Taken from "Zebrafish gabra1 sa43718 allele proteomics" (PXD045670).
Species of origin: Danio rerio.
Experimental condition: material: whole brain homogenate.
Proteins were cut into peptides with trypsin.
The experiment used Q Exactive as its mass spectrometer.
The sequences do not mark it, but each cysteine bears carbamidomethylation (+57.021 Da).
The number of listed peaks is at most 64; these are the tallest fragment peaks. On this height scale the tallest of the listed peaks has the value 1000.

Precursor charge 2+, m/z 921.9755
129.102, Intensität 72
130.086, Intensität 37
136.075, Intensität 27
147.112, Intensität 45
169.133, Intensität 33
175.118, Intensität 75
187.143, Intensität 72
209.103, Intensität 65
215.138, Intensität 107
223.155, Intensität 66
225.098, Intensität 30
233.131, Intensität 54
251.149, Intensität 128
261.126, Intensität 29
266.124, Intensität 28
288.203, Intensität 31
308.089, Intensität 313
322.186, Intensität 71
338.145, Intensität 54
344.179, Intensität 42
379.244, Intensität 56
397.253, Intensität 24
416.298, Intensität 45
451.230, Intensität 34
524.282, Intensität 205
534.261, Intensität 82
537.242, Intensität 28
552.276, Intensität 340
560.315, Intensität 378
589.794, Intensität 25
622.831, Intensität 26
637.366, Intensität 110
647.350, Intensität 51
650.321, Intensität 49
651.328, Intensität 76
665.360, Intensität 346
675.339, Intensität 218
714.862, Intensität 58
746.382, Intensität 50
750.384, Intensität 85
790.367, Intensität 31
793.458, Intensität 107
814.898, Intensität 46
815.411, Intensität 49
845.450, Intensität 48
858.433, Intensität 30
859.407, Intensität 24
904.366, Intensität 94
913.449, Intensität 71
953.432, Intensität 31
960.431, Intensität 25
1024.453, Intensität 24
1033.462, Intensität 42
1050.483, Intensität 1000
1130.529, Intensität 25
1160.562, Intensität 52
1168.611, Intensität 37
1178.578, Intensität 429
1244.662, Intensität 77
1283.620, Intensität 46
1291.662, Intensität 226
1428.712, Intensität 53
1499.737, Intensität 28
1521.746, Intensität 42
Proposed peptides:
  TLEAHLKPYDDGLQSR, probability 99%
Elemental formula: C80H127N23O27; Precursor mass error: +5.0 ppm; Intensity explained: 78%; Bond coverage: 11 of 15; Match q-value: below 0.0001; From protein: Sodium/potassium-transporting ATPase subunit beta (atp1b4, E7F9R1); Taxon: Danio rerio; Measured neutral mass: 1841.936 Da
Assignments:
| m/z | ion |
|---|---|
| 136.075 | imm. Y |
| 175.118 | y1 |
| 187.143 | a2 |
| 209.103 | int(AH) |
| 215.138 | b2 |
| 223.155 | int(HL-CO) |
| 251.149 | int(HL) |
| 322.186 | int(AHL) |
| 338.145 | int(EAH) |
| 344.179 | b3 |
| 379.244 | int(HLK) |
| 451.230 | int(LEAH) |
| 524.282 | a5 |
| 534.261 | b5-H2O |
| 552.276 | b5 |
| 560.315 | y5 |
| 589.794 | y10(2+) |
| 637.366 | a6 |
| 647.350 | b6-H2O |
| 665.360 | b6 |
| 675.339 | y6 |
| 714.862 | y12(2+) |
| 750.384 | y13(2+) |
| 790.367 | y7 |
| 793.458 | b7 |
| 814.898 | y14(2+) |
| 913.449 | precursor-NH3(2+) |
| 953.432 | y8 |
| 1033.462 | y9-NH3 |
| 1050.483 | y9 |
| 1160.562 | y10-H2O |
| 1168.611 | b10 |
| 1178.578 | y10 |
| 1283.620 | b11 |
| 1291.662 | y11 |
| 1428.712 | y12 |
| 1499.737 | y13 |